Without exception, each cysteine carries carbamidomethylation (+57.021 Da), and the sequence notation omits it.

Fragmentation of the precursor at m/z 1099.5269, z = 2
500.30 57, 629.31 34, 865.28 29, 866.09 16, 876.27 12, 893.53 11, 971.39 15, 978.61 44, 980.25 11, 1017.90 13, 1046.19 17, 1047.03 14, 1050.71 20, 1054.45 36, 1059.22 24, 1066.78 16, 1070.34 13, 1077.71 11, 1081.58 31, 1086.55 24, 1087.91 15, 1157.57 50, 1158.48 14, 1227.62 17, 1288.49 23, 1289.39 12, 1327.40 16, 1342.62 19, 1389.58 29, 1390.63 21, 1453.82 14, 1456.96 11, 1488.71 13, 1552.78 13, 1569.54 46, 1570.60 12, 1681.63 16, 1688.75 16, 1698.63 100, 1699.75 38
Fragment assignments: {"y4": 500.30, "y5": 629.31, "y8": 971.39, "y9": 1086.55, "y10": 1157.57, "y11": 1288.49, "y12": 1389.58, "y13": 1488.71, "y15": 1688.75, "y18²⁺": 978.61, "b13": 1227.62, "b14": 1342.62, "b16": 1569.54, "b17": 1698.63, "b10-NH3": 893.53, "b16-NH3": 1552.78, "b17-NH3": 1681.63, "y10+i": 1158.48, "y11+i": 1289.39, "y12+i": 1390.63, "b16+i": 1570.60, "b17+i": 1699.75}
First choice: NGAPVAAEVTMADDQVEPDLR (99%)
Error: +3.2 ppm
Matched intensity: 66%
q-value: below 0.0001
Precursor neutral mass: 2197.039 Da
Residues whose order the peaks leave open: N1-A3, P4-A6, A7-E8, Q15-V16, P18-R21

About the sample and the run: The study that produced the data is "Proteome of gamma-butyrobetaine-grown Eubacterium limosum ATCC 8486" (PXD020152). The sample material stems from Eubacterium limosum. Recorded for this sample: strain: ATCC 8486; genome: CP019962.1; material: cells; treatment: gamma-butyrobetaine as growth substrate; dose: 50 mM; medium: defined anaerobic low salt medium. Protease used: trypsin. Instrument for these spectra: Orbitrap Fusion. Expect fragment mass errors of up to 0.5 m/z.